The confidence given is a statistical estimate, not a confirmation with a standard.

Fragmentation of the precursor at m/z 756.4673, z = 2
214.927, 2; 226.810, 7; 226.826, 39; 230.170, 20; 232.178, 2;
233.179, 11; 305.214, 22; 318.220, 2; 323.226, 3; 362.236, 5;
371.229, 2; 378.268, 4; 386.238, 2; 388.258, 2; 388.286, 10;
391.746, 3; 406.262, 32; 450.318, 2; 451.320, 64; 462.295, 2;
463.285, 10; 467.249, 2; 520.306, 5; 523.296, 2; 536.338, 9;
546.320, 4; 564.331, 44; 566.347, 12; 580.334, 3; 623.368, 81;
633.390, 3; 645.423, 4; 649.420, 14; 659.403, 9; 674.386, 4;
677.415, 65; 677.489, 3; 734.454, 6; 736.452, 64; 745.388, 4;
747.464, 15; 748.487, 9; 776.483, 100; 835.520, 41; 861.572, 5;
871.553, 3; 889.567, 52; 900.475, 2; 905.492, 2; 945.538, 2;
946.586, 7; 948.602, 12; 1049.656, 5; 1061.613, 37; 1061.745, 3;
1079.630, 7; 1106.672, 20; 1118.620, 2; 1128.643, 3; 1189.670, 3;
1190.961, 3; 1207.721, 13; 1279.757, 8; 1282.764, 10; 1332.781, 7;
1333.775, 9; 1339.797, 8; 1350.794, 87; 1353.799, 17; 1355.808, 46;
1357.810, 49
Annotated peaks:
- 305.214: whole tag
- 371.229: internal-GTIV
- 378.268: a1
- 406.262: b1
- 451.320: y1
- 463.285: b2
- 536.338: a3
- 546.320: b3-H2O
- 564.331: b3
- 566.347: y2
- 623.368: y3
- 649.420: a4
- 659.403: b4-H2O
- 677.415: b4
- 736.452: y4
- 747.464: p-H2O(2+)
- 748.487: a5
- 776.483: b5
- 835.520: y5
- 861.572: a6
- 871.553: b6-H2O
- 889.567: b6
- 946.586: b7
- 948.602: y6
- 1049.656: y7
- 1061.613: b8
- 1106.672: y8
Sequence: (tmtpro)-TGTIVIGDK(tmtpro) (firm)
Modified residues: a TMTpro tag on the N-terminus and a TMTpro tag on K9 | Chemical formula: C55[13C]14H120N12[15N]4O20 | Calculated monoisotopic mass: 1510.9216 Da | Precursor error: -1.0 ppm | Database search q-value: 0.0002 | Protein: Flagellar P-ring protein (flgI, Q6MQD7) | Protein positions: 253-261 | Protein's organism: Bdellovibrio bacteriovorus | Residues the ladder does not order: none

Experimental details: Organism of origin: Bdellovibrio bacteriovorus HD100. Sample conditions: strain: HD100 and K-12 MG1655; material: cell pellet; genotype: wild type; medium: Ca/HEPES buffer. Proteolytic enzyme: trypsin. Acquisition instrument: Orbitrap Fusion Lumos.